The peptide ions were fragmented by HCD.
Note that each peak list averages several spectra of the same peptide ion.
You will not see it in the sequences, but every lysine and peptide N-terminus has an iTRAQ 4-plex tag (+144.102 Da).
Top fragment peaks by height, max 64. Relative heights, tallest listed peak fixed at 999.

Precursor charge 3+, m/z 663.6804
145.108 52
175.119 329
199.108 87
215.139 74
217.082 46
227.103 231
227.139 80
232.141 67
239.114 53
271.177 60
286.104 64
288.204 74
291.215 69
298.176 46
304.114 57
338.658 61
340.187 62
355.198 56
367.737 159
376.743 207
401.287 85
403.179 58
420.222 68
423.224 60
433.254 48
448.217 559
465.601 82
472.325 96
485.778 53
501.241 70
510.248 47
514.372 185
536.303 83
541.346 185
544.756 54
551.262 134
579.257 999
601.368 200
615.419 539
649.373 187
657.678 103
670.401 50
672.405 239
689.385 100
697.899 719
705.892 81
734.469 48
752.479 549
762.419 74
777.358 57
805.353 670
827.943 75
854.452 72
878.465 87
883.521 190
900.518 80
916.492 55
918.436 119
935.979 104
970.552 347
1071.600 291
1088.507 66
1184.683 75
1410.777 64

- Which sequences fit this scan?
  SSEMPELTSMHTLLLR
Estimated confidence: 0.99

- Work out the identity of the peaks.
  175.119 y1+ | 288.204 y2+ | 401.287 y3+ | 514.372 y4+ | 615.419 y5+ | 752.479 y6+ | 376.743 y6++ | 883.521 y7+ | 970.552 y8+ | 485.778 y8++ | 1071.600 y9+ | 536.303 y9++ | 1184.683 y10+ | 1410.777 y12+ | 705.892 y12++ | 232.141 b1+ | 448.217 b3+ | 579.257 b4+ | 805.353 b6+ | 918.436 b7+ | 271.177 y2-NH3+ | 734.469 y6-H2O+ | 367.737 y6-H2O++ | 433.254 y7-H2O++ | 1088.507 b9-H2O+ | 420.222 a3+ | 551.262 a4+ | 777.358 a6+ | 657.678 p-H2O+++ | 199.108 int. PE-CO | 215.139 int. LT | 217.082 int. SE | 227.103 int. PE | 239.114 int. HT | 340.187 int. PEL | 145.108 whole tag

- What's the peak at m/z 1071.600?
  What appears at m/z 1071.600 is y9+, namely the last 9 residues (TSMHTLLLR), charge 1+.

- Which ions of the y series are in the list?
  y1, y2, y3, y4, y5, y6, y7, y8, y9, y10 and y12.

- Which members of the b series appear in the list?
  b1, b3, b4, b6 and b7.